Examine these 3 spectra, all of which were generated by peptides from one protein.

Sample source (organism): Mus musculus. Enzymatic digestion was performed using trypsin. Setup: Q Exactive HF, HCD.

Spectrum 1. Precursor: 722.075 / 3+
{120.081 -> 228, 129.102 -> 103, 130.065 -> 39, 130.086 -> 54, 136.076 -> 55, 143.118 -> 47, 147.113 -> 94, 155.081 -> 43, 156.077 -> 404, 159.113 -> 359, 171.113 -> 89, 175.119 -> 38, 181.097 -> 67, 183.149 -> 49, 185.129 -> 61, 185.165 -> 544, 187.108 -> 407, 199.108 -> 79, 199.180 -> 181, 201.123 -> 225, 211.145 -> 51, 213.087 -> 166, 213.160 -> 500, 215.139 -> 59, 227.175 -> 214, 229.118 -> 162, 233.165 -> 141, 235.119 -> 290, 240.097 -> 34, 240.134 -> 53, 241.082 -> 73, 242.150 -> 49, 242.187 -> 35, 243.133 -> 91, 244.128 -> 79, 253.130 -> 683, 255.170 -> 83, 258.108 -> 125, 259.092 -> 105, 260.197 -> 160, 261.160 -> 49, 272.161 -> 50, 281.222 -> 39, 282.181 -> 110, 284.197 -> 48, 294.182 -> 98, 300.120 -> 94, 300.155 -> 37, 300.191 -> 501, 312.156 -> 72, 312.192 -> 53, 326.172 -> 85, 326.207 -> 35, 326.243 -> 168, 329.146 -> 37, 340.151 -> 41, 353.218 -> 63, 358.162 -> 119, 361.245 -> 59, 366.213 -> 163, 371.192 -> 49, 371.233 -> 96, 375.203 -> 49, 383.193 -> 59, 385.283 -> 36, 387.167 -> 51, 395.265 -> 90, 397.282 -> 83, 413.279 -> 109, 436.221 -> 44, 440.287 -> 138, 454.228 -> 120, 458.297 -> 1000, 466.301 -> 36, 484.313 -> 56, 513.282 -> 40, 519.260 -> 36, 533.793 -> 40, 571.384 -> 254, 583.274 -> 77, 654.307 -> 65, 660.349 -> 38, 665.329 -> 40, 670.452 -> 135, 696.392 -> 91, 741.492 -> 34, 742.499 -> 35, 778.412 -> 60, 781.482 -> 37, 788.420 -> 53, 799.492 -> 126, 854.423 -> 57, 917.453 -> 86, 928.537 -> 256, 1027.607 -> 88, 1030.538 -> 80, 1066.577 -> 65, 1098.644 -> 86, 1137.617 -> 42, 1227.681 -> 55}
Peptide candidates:
1. VLLASPDLQEAVEEVLPTLK (confidence 0.99)
Peak assignments: 147.113 = y1 | 260.197 = y2 | 361.245 = y3 | 458.297 = y4 | 571.384 = y5 | 670.452 = y6 | 799.492 = y7 | 928.537 = y8 | 1027.607 = y9 | 1098.644 = y10 | 1227.681 = y11 | 213.160 = b2 | 326.243 = b3 | 397.282 = b4 | 484.313 = b5 | 696.392 = b7 | 1066.577 = b10 | 1137.617 = b11 | 129.102 = y1-18 | 130.086 = y1-17 | 242.187 = y2-18 | 440.287 = y4-18 | 781.482 = y7-18 | 466.301 = b5-18 | 185.165 = a2 | 272.161 = internal LAS | 294.182 = internal LPT-18 | 300.120 = internal SPD | 300.155 = internal EAV | 312.192 = internal LPT | 326.172 = internal PDL | 329.146 = internal QEA | 340.151 = internal VEE-18 | 358.162 = internal VEE | 371.192 = internal LQE | 454.228 = internal PDLQ | 583.274 = internal PDLQE | 654.307 = internal PDLQEA

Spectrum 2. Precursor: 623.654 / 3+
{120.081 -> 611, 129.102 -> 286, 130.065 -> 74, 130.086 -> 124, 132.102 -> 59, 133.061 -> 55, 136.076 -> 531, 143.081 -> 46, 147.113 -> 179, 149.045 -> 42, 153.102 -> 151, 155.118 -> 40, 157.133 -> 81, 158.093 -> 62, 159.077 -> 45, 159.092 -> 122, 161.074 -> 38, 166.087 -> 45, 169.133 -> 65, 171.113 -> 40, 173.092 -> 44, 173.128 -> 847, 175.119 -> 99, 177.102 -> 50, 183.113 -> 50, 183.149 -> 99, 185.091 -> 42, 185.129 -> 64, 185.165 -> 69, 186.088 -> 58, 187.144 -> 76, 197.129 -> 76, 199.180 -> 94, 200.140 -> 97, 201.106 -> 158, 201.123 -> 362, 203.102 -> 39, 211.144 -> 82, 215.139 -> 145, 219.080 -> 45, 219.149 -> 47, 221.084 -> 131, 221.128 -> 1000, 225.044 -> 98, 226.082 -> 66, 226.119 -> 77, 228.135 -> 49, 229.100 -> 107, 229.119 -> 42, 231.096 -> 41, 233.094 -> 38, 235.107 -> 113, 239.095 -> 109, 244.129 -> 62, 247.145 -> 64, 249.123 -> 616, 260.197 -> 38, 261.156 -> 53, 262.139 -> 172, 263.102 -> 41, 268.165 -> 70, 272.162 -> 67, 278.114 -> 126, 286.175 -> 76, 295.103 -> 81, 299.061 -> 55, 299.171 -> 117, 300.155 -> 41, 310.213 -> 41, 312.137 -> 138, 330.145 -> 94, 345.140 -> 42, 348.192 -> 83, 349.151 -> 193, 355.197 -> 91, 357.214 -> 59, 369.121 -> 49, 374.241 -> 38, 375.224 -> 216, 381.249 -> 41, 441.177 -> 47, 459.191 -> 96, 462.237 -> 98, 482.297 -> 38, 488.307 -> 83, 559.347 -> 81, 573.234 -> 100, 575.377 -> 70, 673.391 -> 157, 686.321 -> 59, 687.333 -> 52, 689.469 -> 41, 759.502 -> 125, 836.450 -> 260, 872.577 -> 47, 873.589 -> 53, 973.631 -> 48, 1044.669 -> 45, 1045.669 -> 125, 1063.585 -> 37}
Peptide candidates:
1. TFVPMTENIYNAIIDK (confidence 0.99)
Peak assignments: 147.113 = y1 | 262.139 = y2 | 375.224 = y3 | 488.307 = y4 | 559.347 = y5 | 673.391 = y6 | 836.450 = y7 | 1063.585 = y9 | 249.123 = b2 | 348.192 = b3 | 129.102 = y1-18 | 130.086 = y1-17 | 244.129 = y2-18 | 357.214 = y3-18 | 221.128 = a2 | 299.171 = internal NAI | 345.140 = internal TEN | 349.151 = internal YNA | 459.191 = internal PMTE | 462.237 = internal IYNA | 573.234 = internal PMTEN | 686.321 = internal PMTENI | 120.081 = immonium F | 136.076 = immonium Y
Another precursor seems to contribute: SIATLAITTLLK [z=2] - 201.123 = b2 | 260.197 = y2 | 272.162 = b3 | 575.377 = y5 | 759.502 = y7 | 872.577 = y8 | 973.631 = y9 | 1044.669 = y10

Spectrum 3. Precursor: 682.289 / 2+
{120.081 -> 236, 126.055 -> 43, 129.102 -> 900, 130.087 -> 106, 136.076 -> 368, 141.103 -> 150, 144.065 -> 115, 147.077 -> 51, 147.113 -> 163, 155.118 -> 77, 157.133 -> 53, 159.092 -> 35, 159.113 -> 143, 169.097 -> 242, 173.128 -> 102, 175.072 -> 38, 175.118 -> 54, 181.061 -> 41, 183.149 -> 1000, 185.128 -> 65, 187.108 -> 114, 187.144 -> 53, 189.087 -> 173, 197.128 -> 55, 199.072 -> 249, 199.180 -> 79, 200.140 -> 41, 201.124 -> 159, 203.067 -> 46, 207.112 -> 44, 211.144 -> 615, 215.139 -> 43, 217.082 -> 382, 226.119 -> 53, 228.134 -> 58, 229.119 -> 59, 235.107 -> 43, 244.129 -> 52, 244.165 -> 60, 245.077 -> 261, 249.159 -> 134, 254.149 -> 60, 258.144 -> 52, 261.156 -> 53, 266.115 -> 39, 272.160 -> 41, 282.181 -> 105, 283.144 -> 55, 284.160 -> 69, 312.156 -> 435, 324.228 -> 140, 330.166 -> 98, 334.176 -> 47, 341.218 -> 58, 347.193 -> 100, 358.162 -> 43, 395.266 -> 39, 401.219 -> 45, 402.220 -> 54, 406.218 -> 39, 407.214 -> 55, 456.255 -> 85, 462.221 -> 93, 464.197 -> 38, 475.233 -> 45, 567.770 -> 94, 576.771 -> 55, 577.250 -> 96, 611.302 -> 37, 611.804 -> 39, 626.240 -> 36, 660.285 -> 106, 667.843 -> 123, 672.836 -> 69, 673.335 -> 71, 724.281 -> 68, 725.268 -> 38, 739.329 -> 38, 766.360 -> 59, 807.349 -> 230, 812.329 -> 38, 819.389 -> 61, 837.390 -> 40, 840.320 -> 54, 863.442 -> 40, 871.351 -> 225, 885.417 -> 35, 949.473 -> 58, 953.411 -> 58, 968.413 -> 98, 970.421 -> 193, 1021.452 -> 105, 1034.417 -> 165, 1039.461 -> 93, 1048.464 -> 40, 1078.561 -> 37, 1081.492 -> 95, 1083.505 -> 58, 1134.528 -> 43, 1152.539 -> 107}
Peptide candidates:
1. DTLYFM(+15.99)DDAEK (confidence 0.99)
Peak assignments: 147.113 = y1 | 347.193 = y3 | 462.221 = y4 | 577.250 = y5 | 724.281 = y6 | 871.351 = y7 | 1034.417 = y8 | 217.082 = b2 | 330.166 = b3 | 129.102 = y1-18 | 130.087 = y1-17 | 258.144 = y2-18 | 660.285 = y6-64 | 807.349 = y7-64 | 970.421 = y8-64 | 1083.505 = y9-64 | 199.072 = b2-18 | 312.156 = b3-18 | 189.087 = a2 | 120.081 = immonium F | 136.076 = immonium Y

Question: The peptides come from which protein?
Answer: Long-chain fatty acid transport protein 2 (Slc27a2, O35488).

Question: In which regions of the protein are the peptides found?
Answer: VLLASPDLQEAVEEVLPTLK (154-173), DTLYFMDDAEK (590-600), TFVPMTENIYNAIIDK (601-616).

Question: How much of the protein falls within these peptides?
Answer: That is 47 of 620 residues, so 8%.